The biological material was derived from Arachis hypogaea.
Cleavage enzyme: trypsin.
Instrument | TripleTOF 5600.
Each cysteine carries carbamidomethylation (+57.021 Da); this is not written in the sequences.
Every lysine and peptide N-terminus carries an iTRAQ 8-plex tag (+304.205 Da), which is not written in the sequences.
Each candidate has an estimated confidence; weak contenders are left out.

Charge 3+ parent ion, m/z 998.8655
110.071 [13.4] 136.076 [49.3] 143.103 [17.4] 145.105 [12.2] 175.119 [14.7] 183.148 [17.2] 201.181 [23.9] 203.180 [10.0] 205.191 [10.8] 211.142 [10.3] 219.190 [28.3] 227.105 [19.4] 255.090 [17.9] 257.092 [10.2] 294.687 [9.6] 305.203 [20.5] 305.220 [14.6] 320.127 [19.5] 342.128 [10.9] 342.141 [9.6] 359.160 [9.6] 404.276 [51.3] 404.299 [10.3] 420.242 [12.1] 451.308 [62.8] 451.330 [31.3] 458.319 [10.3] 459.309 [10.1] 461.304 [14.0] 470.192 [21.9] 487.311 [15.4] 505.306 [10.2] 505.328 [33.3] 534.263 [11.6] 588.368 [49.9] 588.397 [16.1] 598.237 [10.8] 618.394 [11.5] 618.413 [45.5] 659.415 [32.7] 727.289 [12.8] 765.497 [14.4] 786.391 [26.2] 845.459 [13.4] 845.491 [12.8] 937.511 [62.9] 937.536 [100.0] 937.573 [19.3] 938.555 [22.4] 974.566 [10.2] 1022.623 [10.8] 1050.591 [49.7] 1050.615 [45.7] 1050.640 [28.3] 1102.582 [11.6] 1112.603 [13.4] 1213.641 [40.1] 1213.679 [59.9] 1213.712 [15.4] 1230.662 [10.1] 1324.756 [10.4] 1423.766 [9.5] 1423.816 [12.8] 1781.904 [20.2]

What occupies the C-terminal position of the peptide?
Lysine, symbol K.

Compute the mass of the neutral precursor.
The expression (m/z − 1.00728) × 3 evaluates to 2993.575 Da.

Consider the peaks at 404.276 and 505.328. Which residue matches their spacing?
The gap equals 101.052 and corresponds to threonine (T), which has a residue mass of 101.048.

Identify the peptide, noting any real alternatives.
VTIFGDIYPLPEDQQEWAHK
Est. probability: 0.99

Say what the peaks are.
y2 (588.368) | y2(2+) (294.687) | y3 (659.415) | y4 (845.491) | y6 (1102.582) | y7 (1230.662) | y10(2+) (786.391) | y12 (1781.904) | b1 (404.276) | b2 (505.328) | b3 (618.413) | b6 (937.536) | b7 (1050.615) | b8 (1213.679) | b10 (1423.816) | y7-NH3 (1213.641) | b2-H2O (487.311) | a7 (1022.623) | int PL-CO (183.148) | int PL (211.142) | int PE (227.105) | int PED (342.128) | int PEDQQE (727.289) | H immonium (110.071) | Y immonium (136.076)

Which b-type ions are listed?
b1, b2, b3, b6, b7, b8 and b10.

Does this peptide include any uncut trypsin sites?
No site was missed.

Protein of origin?
CREG-like beta-barrel domain-containing protein (Ahy_A09g046739, A0A445BQS4), residues 324 to 343 (shared; other genes: 1).

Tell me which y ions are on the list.
y2, y3, y4, y6, y7, y10 and y12.